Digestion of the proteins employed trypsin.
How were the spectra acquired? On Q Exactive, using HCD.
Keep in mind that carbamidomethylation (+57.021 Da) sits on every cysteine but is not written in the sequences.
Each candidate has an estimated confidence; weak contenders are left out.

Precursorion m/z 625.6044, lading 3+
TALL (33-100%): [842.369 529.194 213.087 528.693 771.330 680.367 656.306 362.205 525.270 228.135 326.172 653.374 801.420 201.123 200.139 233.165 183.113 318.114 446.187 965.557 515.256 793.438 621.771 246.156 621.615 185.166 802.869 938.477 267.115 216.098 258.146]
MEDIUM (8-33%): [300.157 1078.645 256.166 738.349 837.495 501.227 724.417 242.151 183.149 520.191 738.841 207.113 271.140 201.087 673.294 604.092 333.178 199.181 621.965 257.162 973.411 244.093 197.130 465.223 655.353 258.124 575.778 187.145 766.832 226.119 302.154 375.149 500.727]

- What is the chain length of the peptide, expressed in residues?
  Residues: 16.

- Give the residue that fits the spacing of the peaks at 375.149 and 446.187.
  Observed 71.038, residue mass 71.037, matched to alanine (A).

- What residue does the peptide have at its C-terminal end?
  The residue is lysine (K).

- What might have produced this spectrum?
  GMWAMPDLMADMYSQK
Chance of being right: 99%

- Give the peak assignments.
  362.205 [y3], 525.270 [y4], 656.306 [y5], 771.330 [y6], 842.369 [y7], 973.411 [y8], 375.149 [b3], 446.187 [b4], 257.162 [y2-H2O], 258.146 [y2-NH3], 318.114 [internal MAD], 326.172 [internal PDL]

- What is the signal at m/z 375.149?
  Peak m/z 375.149 -> b3: the first 3 residues (GMW), charge 1+.

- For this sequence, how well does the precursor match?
  Error in ppm: +2.3 (calculated m/z 625.6030).